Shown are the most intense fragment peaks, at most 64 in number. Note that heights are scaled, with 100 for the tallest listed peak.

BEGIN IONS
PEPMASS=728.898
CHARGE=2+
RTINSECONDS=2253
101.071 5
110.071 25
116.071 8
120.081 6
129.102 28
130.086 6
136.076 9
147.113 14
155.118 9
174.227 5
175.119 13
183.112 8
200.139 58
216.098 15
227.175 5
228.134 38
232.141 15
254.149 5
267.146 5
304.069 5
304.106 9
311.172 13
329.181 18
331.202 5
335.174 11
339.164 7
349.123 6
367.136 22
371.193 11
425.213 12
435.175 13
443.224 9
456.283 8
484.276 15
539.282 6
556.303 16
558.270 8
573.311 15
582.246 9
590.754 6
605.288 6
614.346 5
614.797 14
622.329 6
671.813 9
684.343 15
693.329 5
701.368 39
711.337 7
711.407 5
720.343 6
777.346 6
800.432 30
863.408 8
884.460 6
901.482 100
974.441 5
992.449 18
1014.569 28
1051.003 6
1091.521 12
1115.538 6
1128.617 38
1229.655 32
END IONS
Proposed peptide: NLTNITVQQNVGR
P(correct): 99%
Next best: none in contention
PTMs: none | Molecular formula: C60H105N21O21 | Calculated mass: 1455.7794 Da | Explained intensity: 57% | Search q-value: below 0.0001
Fragment annotation: 175.12: y1, 232.14: y2, 573.31: y5, 701.37: y6, 800.43: y7, 901.48: y8, 1014.57: y9, 1128.62: y10, 1229.66: y11, 228.13: b2, 329.18: b3, 443.22: b4, 556.30: b5, 684.34: y6-17, 884.46: y8-17, 311.17: b3-18, 425.21: b4-18, 539.28: b5-17, 200.14: a2, 216.10: int TN, 101.07: immonium Q

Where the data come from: Taxonomy: Maribacter sp. MAR_2009_72. Conditions of this sample: strain: MAR_2009_72 (DSM 29384); material: cells; medium: HaHa_100V with 0.3 g/L casamino acids; treatment: galactose; dose: 2 g/L; time: harvest at OD600 0.25. Digestion protease: trypsin. Run on Q Exactive HF, fragmented with HCD.